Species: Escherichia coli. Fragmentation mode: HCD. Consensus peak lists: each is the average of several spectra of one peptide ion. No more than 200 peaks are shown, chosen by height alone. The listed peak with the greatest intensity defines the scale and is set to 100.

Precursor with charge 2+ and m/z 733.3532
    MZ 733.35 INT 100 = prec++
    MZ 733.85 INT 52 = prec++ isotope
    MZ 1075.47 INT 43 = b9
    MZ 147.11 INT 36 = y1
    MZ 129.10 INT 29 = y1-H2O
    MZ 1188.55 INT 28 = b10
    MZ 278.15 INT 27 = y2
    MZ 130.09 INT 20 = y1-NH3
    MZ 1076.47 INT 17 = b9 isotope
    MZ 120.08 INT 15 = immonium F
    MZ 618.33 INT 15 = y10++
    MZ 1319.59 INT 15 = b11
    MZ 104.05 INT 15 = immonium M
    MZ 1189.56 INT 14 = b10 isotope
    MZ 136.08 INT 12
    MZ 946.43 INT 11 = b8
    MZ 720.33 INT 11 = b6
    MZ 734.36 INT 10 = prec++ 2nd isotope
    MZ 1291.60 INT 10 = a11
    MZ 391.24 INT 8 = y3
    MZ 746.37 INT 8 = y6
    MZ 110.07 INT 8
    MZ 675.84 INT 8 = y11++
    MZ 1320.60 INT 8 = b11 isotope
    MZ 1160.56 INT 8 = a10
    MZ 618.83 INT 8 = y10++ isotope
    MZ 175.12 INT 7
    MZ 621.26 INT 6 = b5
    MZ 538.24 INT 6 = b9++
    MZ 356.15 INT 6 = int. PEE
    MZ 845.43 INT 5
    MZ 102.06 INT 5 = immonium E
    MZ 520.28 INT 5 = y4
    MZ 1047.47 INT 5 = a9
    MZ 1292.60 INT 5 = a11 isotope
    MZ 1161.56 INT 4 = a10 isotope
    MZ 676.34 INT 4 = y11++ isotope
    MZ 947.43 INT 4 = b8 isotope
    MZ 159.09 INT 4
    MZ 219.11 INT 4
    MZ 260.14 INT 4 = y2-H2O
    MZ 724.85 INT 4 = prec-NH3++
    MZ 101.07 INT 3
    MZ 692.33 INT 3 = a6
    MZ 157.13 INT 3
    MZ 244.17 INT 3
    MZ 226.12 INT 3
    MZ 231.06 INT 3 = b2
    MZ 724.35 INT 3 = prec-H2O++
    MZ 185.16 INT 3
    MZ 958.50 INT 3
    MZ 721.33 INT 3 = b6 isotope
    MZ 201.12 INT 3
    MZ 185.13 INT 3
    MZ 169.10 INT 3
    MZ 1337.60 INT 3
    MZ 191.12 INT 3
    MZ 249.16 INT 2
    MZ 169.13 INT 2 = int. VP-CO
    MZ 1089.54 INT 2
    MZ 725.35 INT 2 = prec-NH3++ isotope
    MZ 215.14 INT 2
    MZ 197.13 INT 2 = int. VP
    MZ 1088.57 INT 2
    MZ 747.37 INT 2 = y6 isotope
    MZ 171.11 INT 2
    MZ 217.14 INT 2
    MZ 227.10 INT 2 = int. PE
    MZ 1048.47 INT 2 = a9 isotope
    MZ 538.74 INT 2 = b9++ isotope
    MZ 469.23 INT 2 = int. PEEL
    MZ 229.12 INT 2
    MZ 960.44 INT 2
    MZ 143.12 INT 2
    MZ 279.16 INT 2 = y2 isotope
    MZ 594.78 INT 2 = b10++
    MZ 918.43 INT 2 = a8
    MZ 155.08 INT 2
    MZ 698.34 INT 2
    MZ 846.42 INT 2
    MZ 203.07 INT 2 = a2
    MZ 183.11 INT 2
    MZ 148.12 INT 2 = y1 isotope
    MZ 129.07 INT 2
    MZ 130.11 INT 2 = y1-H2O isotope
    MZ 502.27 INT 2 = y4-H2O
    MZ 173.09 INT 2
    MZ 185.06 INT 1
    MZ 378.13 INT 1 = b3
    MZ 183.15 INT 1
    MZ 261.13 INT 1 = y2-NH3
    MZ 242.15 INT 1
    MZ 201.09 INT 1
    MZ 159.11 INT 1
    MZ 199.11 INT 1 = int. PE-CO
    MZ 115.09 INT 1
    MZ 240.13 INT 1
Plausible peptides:
#1 DDFSRVPEELMK [almost certain, 99%]
Mods: none
Chemical formula: C63H100N16O22S
Calculated mass: 1464.6919 Da
Matched intensity: 85%
Bonds covered: 9 of 11
Source protein: Protein YcgL (ycgL, P0AB43)
Protein positions: 33-44
Order taken from the database: S4-R5, P7-E8